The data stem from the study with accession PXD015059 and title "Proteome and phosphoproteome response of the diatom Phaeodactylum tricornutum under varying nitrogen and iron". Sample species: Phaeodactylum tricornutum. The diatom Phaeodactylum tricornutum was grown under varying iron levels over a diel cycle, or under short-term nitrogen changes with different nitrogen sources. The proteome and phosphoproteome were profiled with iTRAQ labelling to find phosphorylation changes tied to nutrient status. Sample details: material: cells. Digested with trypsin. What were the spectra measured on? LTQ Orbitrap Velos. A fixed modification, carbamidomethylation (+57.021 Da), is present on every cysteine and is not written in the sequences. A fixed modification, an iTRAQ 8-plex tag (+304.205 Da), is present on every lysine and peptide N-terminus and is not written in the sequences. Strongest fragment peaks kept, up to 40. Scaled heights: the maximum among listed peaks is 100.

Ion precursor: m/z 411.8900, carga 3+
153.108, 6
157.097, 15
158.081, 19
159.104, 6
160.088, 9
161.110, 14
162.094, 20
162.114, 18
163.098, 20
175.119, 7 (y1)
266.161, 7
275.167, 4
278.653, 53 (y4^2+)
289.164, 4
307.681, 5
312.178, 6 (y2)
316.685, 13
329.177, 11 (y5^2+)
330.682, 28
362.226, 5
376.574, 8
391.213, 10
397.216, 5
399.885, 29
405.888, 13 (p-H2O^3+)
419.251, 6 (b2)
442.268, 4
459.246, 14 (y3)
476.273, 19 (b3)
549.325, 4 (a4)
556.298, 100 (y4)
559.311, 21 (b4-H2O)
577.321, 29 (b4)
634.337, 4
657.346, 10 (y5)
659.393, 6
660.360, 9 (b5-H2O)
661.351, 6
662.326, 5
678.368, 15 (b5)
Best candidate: GGGTTPFHR [very strong, 99%]
Modified residues: only the fixed ones | Elemental formula: C47[13C]7H84N17[15N]O15 | Monoisotopic mass: 1232.6569 Da | Precursor error: -7.0 ppm | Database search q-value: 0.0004 | Observed mass: 1232.648 Da | Order not fixed by the main ion series: G1-G2